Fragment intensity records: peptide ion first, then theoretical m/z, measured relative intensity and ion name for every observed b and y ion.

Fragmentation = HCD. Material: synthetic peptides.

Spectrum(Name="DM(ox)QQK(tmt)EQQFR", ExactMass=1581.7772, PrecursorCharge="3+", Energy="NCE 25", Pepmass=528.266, peaks={175.119: (100, "y1"), 263.070: (320, "b2"), 322.187: (100, "y2"), 391.128: (110, "b3"), 438.726: (240, "b5(2+)"), 450.246: (230, "y3"), 503.247: (80, "b6(2+)"), 519.187: (110, "b4"), 532.806: (609, "y6(2+)"), 567.277: (50, "b7(2+)"), 578.305: (160, "y4"), 596.835: (509, "y7(2+)"), 631.306: (50, "b8(2+)"), 660.865: (999, "y8(2+)"), 704.840: (40, "b9(2+)"), 707.347: (330, "y5")})

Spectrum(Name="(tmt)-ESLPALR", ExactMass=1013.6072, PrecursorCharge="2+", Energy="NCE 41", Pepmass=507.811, peaks={175.119: (859, "y1"), 288.203: (60, "y2"), 359.213: (190, "b1"), 446.245: (529, "b2"), 456.293: (240, "y4"), 559.329: (999, "b3"), 569.377: (60, "y5"), 656.409: (450, "y6"), 727.419: (529, "b5")})

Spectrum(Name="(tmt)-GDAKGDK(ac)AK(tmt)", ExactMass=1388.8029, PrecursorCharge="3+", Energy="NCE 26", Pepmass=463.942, peaks={301.179: (70, "b4(2+)"), 309.213: (260, "y3(2+)"), 329.690: (20, "b5(2+)"), 366.726: (70, "y4(2+)"), 376.276: (649, "y1"), 387.203: (40, "b6(2+)"), 395.237: (80, "y5(2+)"), 447.313: (999, "y2"), 472.256: (320, "b7(2+)"), 507.775: (120, "b8(2+)"), 601.351: (270, "b4"), 617.418: (250, "y3"), 658.372: (70, "b5"), 732.445: (60, "y4"), 773.399: (160, "b6"), 789.467: (120, "y5")})

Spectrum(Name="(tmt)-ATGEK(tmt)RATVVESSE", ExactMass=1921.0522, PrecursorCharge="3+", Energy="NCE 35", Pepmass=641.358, peaks={148.060: (872, "y1"), 235.092: (999, "y2"), 301.207: (200, "b1"), 322.124: (200, "y3"), 402.255: (73, "b2"), 451.167: (36, "y4"), 459.276: (91, "b3"), 473.292: (109, "b5(2+)"), 550.235: (36, "y5"), 551.343: (145, "b6(2+)"), 588.319: (436, "b4"), 637.385: (200, "b8(2+)"), 667.878: (509, "y10(2+)"), 686.919: (327, "b9(2+)"), 736.453: (309, "b10(2+)"), 760.910: (73, "y12(2+)"), 800.975: (909, "b11(2+)"), 811.433: (182, "y13(2+)"), 844.491: (418, "b12(2+)"), 888.007: (127, "b13(2+)")})

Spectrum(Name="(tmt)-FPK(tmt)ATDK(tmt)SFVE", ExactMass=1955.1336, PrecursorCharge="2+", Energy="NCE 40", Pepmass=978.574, peaks={377.239: (999, "b1"), 474.291: (50, "b2"), 559.834: (210, "b6(2+)"), 738.463: (70, "b7(2+)"), 781.979: (180, "b8(2+)"), 790.458: (390, "y10(2+)"), 831.549: (190, "b3"), 838.487: (490, "y5"), 855.513: (100, "b9(2+)"), 902.586: (100, "b4"), 953.514: (60, "y6"), 1054.562: (70, "y7"), 1118.661: (390, "b6"), 1125.599: (110, "y8"), 1579.910: (100, "y10")})

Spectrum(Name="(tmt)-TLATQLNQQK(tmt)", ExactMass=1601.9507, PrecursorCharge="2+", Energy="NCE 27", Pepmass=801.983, peaks={331.218: (809, "b1"), 376.276: (879, "y1"), 444.302: (769, "b2"), 504.334: (490, "y2"), 515.339: (999, "b3"), 616.387: (579, "b4"), 632.393: (749, "y3"), 636.877: (90, "y9(2+)"), 744.445: (699, "b5"), 746.436: (849, "y4"), 857.529: (639, "b6"), 859.520: (649, "y5"), 971.572: (400, "b7"), 987.578: (450, "y6"), 1088.626: (789, "y7"), 1099.631: (280, "b8"), 1159.663: (689, "y8"), 1227.689: (320, "b9"), 1272.747: (440, "y9")})

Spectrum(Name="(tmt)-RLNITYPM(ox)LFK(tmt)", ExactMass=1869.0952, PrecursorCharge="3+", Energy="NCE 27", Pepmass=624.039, peaks={307.203: (20, "b3(2+)"), 363.745: (20, "b4(2+)"), 376.276: (180, "y1"), 392.235: (20, "y4(2+)"), 414.269: (130, "b5(2+)"), 440.762: (999, "y5(2+)"), 495.800: (579, "b6(2+)"), 522.294: (130, "y6(2+)"), 523.344: (300, "y2"), 544.327: (120, "b7(2+)"), 617.844: (310, "b8(2+)"), 636.428: (210, "y3"), 674.386: (210, "b9(2+)"), 726.482: (30, "b4"), 747.921: (50, "b10(2+)"), 783.464: (50, "y4"), 827.530: (70, "b5"), 880.516: (180, "y5"), 990.593: (300, "b6")})